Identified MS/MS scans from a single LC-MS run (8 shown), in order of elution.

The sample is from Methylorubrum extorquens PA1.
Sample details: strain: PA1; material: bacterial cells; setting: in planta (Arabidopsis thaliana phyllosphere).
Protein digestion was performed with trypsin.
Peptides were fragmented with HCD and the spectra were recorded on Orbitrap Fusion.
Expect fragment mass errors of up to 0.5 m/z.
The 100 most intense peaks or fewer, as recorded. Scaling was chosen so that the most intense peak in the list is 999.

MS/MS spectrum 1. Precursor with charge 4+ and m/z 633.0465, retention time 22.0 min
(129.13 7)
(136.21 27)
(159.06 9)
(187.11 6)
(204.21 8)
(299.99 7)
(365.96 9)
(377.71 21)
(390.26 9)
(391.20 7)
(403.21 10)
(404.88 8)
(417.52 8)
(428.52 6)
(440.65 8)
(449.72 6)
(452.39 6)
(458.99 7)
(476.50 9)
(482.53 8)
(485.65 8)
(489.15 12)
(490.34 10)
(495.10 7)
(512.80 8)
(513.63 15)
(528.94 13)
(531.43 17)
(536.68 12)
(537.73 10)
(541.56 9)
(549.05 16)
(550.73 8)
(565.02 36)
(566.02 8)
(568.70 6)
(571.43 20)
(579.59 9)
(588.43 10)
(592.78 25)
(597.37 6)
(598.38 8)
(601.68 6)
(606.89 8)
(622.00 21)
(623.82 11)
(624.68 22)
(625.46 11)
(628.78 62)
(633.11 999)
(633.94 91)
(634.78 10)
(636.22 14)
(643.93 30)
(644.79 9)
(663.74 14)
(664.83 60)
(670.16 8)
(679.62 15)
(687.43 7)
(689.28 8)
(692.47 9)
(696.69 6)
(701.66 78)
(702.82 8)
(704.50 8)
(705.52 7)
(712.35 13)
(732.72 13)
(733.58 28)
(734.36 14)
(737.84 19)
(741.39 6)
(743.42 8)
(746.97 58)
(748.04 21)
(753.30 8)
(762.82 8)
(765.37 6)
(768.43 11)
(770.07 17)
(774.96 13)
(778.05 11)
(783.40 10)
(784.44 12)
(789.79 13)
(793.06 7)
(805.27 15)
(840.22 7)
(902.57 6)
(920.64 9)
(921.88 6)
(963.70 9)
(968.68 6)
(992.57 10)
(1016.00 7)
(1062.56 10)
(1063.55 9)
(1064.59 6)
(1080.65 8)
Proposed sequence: YQDGRGQWHDETAQGSDRPVAR
ID confidence: 0.99
Other possibilities: nothing close
Elemental formula: C105H157N37O37
Theoretical neutral mass: 2528.1541 Da
Protein match: DUF2188 domain-containing protein (KEC54_01345, A0A1P8QLF0)
Residues: 55-76
Order not fixed by the main ion series: Y1-Q2, D3-Q7, T12-D17, P19-R22
Matched peaks:
- 598.38: y5
- 579.59: y11^2+
- 643.93: y12^2+
- 701.66: y13^2+
- 770.07: y14^2+
- 746.97: y20^3+
- 805.27: b7
- 403.21: b7^2+
- 565.02: b9^2+
- 696.69: b18^3+
- 968.68: y9-NH3
- 628.78: p-H2O^4+
- 136.21: imm Y
- 159.06: imm W

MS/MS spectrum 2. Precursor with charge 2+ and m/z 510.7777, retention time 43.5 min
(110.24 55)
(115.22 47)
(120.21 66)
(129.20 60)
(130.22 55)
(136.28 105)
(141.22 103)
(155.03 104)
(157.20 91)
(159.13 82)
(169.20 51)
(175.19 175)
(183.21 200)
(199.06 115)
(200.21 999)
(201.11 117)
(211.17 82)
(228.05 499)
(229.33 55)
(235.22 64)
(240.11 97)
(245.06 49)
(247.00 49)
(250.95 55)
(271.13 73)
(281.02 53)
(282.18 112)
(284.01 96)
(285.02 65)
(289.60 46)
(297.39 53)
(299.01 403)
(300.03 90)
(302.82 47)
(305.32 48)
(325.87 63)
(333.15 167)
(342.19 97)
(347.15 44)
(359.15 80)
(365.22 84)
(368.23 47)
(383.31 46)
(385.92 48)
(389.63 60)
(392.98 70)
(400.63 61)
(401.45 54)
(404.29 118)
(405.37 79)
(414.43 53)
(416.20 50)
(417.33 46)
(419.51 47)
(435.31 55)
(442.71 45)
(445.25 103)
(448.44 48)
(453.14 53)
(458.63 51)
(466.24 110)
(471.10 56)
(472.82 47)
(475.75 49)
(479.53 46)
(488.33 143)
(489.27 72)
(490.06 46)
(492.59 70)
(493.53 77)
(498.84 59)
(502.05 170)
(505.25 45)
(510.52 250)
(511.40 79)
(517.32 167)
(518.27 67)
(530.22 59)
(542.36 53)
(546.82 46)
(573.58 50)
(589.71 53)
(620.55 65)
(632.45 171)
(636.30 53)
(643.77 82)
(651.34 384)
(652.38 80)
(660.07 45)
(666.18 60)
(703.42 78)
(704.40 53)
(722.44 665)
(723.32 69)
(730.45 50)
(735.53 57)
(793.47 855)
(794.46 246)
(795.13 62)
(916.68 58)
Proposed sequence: NLAAYEAIR
ID confidence: 0.99
Other possibilities: nothing close
Elemental formula: C45H73N13O14
Theoretical neutral mass: 1019.5400 Da
Protein match: TenA family protein (KEC54_25610, A0AAX3WE40)
Residues: 18-26
Order not fixed by the main ion series: N1-L2, E6-I8
Matched peaks:
- 175.19: y1
- 488.33: y4
- 651.34: y5
- 722.44: y6
- 793.47: y7
- 228.05: b2
- 157.20: y1-H2O
- 211.17: b2-NH3
- 282.18: b3-NH3
- 200.21: a2
- 342.19: y3-NH3 or a4
- 502.05: p-H2O^2+
- 652.38: y5 iso1
- 723.32: y6 iso1
- 794.46: y7 iso1

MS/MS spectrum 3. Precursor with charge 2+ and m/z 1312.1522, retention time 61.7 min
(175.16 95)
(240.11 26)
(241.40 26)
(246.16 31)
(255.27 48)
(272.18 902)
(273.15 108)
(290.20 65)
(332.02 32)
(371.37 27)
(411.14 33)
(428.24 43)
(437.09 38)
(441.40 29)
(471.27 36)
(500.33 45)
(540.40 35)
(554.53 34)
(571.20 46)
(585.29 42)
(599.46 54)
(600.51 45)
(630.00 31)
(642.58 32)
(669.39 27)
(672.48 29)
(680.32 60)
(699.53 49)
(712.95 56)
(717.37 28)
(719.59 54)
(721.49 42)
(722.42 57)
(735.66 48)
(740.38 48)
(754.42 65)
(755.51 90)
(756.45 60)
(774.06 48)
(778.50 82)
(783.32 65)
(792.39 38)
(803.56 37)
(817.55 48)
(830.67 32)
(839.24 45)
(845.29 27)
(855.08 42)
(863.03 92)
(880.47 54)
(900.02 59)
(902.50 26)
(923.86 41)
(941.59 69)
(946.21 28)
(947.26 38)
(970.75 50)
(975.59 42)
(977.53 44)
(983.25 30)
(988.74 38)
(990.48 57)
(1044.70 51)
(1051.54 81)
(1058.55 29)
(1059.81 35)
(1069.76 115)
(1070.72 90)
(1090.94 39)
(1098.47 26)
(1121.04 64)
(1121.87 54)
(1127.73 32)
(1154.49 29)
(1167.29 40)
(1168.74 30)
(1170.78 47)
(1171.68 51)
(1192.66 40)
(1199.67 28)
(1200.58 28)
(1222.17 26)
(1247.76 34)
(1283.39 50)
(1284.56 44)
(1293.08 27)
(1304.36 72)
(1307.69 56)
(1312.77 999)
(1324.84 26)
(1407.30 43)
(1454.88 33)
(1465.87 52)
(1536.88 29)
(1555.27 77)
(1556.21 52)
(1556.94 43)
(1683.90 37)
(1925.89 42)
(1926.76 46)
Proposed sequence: KIEEVVGWQPGTEGGALEGTPTDPR
ID confidence: 0.98
Other possibilities: nothing close
Elemental formula: C114H179N31O40
Theoretical neutral mass: 2622.2926 Da
Protein match: 4a-hydroxytetrahydrobiopterin dehydratase (BK022_03775, A0A1S1PAU0)
Residues: 93-117
Order not fixed by the main ion series: K1-E3, P10-T12, G14-T20, P21-D23
Matched peaks:
- 175.16: y1
- 272.18: y2
- 585.29: y5
- 1170.78: y12
- 1925.89: y19
- 371.37: b3
- 500.33: b4
- 599.46: b5
- 755.51: b7
- 941.59: b8
- 1069.76: b9
- 1324.84: b12
- 255.27: y2-NH3
- 471.27: y4-NH3
- 669.39: y6-NH3
- 1536.88: y16-H2O
- 1051.54: b9-H2O
- 1307.69: b12-NH3
- 1070.72: b9 iso1
- 1926.76: y19 iso1

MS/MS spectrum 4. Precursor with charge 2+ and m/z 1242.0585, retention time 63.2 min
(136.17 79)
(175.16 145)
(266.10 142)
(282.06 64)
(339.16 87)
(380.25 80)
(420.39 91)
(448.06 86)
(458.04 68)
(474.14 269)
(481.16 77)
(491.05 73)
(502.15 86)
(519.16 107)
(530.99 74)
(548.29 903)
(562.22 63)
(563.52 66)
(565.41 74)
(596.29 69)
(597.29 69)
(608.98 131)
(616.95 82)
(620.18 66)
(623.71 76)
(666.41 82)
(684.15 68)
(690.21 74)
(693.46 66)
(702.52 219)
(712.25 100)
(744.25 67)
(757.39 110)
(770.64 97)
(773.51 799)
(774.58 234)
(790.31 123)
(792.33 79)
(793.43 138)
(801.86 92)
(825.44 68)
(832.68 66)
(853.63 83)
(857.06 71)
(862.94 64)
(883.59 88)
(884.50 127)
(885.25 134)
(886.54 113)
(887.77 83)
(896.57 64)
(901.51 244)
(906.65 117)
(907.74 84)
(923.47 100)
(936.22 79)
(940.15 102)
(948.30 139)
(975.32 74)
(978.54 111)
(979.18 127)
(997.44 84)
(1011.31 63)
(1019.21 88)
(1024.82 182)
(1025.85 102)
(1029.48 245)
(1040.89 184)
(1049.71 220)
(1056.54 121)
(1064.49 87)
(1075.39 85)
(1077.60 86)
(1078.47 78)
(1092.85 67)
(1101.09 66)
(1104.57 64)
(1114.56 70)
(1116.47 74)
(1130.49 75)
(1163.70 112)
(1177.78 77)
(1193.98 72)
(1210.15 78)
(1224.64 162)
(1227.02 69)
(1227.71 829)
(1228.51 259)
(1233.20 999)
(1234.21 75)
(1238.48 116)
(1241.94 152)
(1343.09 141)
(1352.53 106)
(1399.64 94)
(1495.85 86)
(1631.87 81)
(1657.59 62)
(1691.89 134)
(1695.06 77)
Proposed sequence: QGLGYGTDEYGDPTQQPQPFER
ID confidence: 0.99
Other possibilities: nothing close
Elemental formula: C108H155N29O39
Theoretical neutral mass: 2482.1037 Da
Order not fixed by the main ion series: Q1-G4, G6-D8, E9-Y10, G11-D12, P17-Q18, P19-E21
Matched peaks:
- 175.16: y1
- 548.29: y4
- 773.51: y6
- 901.51: y7
- 1029.48: y8
- 1130.49: y9
- 1227.71: y10
- 1399.64: y12
- 1691.89: y14
- 1064.49: y18^2+
- 519.16: b5
- 792.33: b8
- 883.59: y7-H2O
- 884.50: y7-NH3
- 282.06: b3-NH3
- 339.16: b4-NH3
- 502.15: b5-NH3
- 1238.48: b12-H2O
- 1056.54: a10
- 1233.20: p-H2O^2+
- 136.17: imm Y
- 774.58: y6 iso1
- 1228.51: y10 iso1

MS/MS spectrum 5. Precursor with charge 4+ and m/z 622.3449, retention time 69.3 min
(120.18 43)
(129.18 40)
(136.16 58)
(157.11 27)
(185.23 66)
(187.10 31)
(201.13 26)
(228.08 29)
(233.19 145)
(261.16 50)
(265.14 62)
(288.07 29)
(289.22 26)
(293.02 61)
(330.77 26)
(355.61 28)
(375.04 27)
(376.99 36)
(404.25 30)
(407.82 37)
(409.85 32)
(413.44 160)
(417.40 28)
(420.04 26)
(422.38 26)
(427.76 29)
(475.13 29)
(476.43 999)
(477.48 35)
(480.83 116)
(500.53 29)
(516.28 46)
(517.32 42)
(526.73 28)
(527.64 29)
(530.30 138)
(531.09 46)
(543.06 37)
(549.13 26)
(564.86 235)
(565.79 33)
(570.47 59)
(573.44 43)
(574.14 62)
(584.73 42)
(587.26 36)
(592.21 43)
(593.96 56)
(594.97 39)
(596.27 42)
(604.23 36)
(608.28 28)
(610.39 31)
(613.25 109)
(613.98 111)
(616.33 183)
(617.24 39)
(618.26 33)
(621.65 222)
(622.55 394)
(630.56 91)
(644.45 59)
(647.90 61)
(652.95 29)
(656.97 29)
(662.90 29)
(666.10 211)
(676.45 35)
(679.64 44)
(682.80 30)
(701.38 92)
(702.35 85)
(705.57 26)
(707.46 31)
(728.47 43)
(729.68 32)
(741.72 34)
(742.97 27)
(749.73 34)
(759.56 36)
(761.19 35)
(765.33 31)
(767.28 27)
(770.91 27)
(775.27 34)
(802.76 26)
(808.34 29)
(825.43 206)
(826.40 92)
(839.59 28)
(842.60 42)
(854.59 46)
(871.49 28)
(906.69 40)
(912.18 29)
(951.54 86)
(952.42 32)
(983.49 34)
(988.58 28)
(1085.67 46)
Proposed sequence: RINPHTIQVSLAAPYPGTFLYK
ID confidence: 0.98
Other possibilities: nothing close
Elemental formula: C117H180N30O30
Theoretical neutral mass: 2485.3482 Da
Protein match: Hopanoid biosynthesis associated radical SAM protein HpnJ (hpnJ, A0A1S1P5S0)
Residues: 364-385
Order not fixed by the main ion series: R1-Q8, S10-L11, G17-K22
Matched peaks:
- 728.47: y6
- 825.43: y7
- 413.44: y7^2+
- 988.58: y8
- 1085.67: y9
- 480.83: b8^2+
- 530.30: b9^2+
- 630.56: b11^2+
- 666.10: b12^2+
- 564.86: b10-H2O^2+
- 701.38: b13^2+ or b6-H2O
- 120.18: imm F
- 136.16: imm Y
- 826.40: y7 iso1

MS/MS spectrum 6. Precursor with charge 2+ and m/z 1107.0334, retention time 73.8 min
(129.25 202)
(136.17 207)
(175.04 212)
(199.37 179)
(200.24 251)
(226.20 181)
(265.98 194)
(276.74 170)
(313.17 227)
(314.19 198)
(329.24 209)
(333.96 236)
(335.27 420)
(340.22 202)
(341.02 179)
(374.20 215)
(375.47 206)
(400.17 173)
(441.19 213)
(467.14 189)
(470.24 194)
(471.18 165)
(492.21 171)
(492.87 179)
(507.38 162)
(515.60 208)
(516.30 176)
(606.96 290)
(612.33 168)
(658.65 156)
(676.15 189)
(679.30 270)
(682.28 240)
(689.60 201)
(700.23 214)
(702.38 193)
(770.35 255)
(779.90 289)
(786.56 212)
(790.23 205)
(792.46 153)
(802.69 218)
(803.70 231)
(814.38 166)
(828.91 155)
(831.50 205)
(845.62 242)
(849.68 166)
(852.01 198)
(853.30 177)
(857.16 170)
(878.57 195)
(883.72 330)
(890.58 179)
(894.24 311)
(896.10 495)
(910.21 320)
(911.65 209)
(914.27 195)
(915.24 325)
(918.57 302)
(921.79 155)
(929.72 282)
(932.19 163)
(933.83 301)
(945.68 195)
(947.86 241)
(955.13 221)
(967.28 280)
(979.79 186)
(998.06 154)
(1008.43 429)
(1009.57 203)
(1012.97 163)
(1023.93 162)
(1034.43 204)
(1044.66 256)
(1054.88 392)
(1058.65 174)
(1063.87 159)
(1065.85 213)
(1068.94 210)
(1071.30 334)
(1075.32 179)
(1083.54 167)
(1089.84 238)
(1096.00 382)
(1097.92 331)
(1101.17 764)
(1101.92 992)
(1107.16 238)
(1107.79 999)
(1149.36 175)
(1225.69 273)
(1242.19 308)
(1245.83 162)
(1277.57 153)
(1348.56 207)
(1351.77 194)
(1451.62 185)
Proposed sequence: AAGYLETGVTLENPDFAAM(+15.99)AR
ID confidence: 0.90
Other possibilities: nothing close
Elemental formula: C96H149N25O33S
Theoretical neutral mass: 2212.0470 Da
Protein match: Pyruvate dehydrogenase [ubiquinone] (poxB, A0AAX3WMM7)
Residues: 477-497
Order not fixed by the main ion series: A1-G3, Y4-V9, T10-E12, P14-D15, F16-A20
Matched peaks:
- 175.04: y1
- 682.28: y6
- 894.24: y8
- 1008.43: y9
- 1351.77: y12
- 200.24: b3
- 1058.65: b11-H2O
- 335.27: a4
- 1097.92: p-H2O^2+
- 136.17: imm Y
- 1009.57: y9 iso1

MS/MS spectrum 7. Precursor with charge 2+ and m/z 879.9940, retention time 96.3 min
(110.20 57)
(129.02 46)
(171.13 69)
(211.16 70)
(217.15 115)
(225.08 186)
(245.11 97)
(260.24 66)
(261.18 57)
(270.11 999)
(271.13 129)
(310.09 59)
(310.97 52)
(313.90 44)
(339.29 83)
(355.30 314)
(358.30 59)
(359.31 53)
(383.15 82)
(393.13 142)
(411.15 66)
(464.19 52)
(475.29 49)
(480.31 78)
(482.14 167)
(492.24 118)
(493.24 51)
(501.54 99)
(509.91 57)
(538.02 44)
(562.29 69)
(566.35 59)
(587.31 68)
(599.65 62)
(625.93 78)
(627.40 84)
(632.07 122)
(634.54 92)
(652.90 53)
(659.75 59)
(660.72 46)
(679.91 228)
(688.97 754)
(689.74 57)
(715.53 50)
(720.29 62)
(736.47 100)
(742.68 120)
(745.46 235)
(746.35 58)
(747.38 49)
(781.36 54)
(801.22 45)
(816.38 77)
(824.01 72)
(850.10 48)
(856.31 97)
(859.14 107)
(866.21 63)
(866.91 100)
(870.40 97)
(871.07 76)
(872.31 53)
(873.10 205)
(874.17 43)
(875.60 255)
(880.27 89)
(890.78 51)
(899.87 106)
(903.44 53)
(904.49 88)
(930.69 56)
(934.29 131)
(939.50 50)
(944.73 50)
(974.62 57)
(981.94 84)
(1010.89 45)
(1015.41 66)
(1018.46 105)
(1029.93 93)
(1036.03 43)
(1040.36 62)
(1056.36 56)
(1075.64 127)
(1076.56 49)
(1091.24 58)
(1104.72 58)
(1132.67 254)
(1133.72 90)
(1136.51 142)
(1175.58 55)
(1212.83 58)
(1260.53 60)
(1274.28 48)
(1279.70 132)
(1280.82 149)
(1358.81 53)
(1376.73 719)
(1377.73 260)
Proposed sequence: LGVLPFGTASWEAAVIK
ID confidence: 0.99
Other possibilities: nothing close
Elemental formula: C84H131N19O22
Theoretical neutral mass: 1757.9716 Da
Order not fixed by the main ion series: L1-G2, W11-E12, I16-K17
Matched peaks:
- 260.24: y2
- 359.31: y3
- 501.54: y5
- 816.38: y7
- 903.44: y8
- 974.62: y9
- 1075.64: y10
- 1132.67: y11
- 1279.70: y12
- 1376.73: y13
- 688.97: y13^2+
- 745.46: y14^2+
- 171.13: b2
- 270.11: b3
- 383.15: b4
- 480.31: b5
- 627.40: b6
- 1358.81: y13-H2O
- 679.91: y13-H2O^2+
- 736.47: y14-H2O^2+
- 355.30: a4
- 871.07: p-H2O^2+
- 1076.56: y10 iso1
- 1133.72: y11 iso1
- 1377.73: y13 iso1

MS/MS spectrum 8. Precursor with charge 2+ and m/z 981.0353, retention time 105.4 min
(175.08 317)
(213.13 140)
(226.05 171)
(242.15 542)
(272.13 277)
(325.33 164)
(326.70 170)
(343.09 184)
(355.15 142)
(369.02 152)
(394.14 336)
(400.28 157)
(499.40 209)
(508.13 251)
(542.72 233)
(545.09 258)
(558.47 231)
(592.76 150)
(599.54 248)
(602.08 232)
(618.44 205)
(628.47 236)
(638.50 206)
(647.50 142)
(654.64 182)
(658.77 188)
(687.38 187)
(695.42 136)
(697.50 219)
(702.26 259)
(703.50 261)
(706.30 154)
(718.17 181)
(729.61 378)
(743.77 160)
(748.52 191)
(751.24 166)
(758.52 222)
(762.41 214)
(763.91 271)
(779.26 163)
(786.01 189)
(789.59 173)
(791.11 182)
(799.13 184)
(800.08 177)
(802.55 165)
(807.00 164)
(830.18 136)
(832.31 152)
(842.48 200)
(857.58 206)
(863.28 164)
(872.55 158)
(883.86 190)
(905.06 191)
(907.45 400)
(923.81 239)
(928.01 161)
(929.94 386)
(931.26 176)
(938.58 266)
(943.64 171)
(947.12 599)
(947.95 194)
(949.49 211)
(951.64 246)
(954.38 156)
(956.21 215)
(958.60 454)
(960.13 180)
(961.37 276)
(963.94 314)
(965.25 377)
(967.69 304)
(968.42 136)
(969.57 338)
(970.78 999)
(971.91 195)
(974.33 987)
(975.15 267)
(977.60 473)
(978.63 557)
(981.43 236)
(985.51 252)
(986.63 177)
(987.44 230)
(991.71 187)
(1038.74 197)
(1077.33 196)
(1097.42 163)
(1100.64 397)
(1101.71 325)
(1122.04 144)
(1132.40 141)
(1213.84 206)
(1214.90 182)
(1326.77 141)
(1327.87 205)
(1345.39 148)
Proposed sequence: LQTEYLIDLEDAVVAIR
ID confidence: 0.90
Other possibilities: nothing close
Elemental formula: C88H145N21O29
Theoretical neutral mass: 1960.0517 Da
Order not fixed by the main ion series: L1-Q2, E4-Y5, E10-D11, A12-I16
Matched peaks:
- 175.08: y1
- 628.47: y6
- 872.55: y8
- 985.51: y9
- 1100.64: y10
- 1213.84: y11
- 1326.77: y12
- 242.15: b2
- 343.09: b3
- 748.52: b6
- 325.33: b3-H2O
- 986.63: y9 iso1
- 1101.71: y10 iso1
- 1214.90: y11 iso1